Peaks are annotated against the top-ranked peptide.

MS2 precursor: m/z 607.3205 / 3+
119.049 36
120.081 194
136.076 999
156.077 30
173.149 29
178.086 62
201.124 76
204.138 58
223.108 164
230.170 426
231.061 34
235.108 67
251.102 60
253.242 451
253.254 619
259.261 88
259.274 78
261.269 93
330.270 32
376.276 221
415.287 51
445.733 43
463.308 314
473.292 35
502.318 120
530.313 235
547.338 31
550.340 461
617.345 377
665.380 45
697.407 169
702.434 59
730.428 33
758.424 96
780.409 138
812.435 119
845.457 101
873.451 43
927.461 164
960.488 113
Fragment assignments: {"120.081": "immonium F", "136.076": "immonium Y", "223.108": "a2", "230.170": "intact tag", "231.061": "int DD", "235.108": "int FS", "251.102": "b2", "376.276": "y1", "415.287": "int GK(+229.16)", "463.308": "y2", "473.292": "int K(+229.16)D", "502.318": "int SGK(+229.16)", "530.313": "int GK(+229.16)D", "550.340": "y3", "617.345": "int SGK(+229.16)D", "665.380": "b4", "697.407": "y4", "780.409": "b5", "812.435": "y5", "927.461": "y6"}
Rank 1: YSGK(+229.16)DIDDFSSK(+229.16), probability 99%
Molecular formula: C75[13C]8H128N16[15N]2O27
Calculated mass: 1818.9405 Da
Error: -0.5 ppm
Intensity explained: 67%
Cleavages seen: 9 of 11
Precursor neutral mass: 1818.940 Da
Stretches of unproven order: Y1-S2, G3-K4

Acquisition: The sample was taken from Mytilus galloprovincialis. Sample details: material: oocytes; multiplexed conditions: seawater control, DMSO 1.5 M, ethylene glycol 1.5 M, each cryoprotectant with flash freezing or monitored slow freezing; fraction: 3. The proteins underwent trypsin digestion. The measurements were made on LTQ Orbitrap Elite.